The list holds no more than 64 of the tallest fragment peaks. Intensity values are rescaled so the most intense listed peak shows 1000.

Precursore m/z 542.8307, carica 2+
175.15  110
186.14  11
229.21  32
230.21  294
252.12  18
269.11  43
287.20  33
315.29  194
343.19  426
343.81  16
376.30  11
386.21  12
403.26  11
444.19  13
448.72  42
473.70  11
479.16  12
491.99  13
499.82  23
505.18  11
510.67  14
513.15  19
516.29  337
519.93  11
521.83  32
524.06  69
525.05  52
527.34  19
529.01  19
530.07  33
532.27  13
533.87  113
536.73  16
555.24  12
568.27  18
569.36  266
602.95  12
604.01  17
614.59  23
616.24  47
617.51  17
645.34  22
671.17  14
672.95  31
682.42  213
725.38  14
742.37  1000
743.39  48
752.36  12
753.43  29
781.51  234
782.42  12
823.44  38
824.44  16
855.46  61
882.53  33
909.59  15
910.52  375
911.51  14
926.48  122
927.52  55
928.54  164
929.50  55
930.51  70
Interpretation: [TMT6plex]-LPELVER [almost certain, 98%]
Chemical formula: C46[13C]4H86N11[15N]O14 | Calculated mass: 1083.6491 Da | Precursor mass error: -2.1 ppm | Intensity explained: 67% | Cleavages seen: 6 of 6 | Measured neutral mass: 1083.647 Da
Fragment assignments: y6 742.37; b1 343.19; b6 910.52; y4 516.29; b3 569.36; b5 781.51; b4 682.42; a1 315.29; precursor-H2O²⁺ 533.87; y1 175.15; y6 13C 743.39; y2-NH3 287.20; a6 882.53; a5 753.43; y5 645.34; b6 13C 911.51; b5 13C 782.42

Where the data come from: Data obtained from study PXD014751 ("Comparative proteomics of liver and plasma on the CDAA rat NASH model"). In terms of species, the sample is from Rattus norvegicus. Peptides were produced with trypsin as the protease. The peptide ions were fragmented by CID; the mass spectrometer was Orbitrap Fusion Lumos. Fragment masses are of low resolution, good to about 0.5 m/z.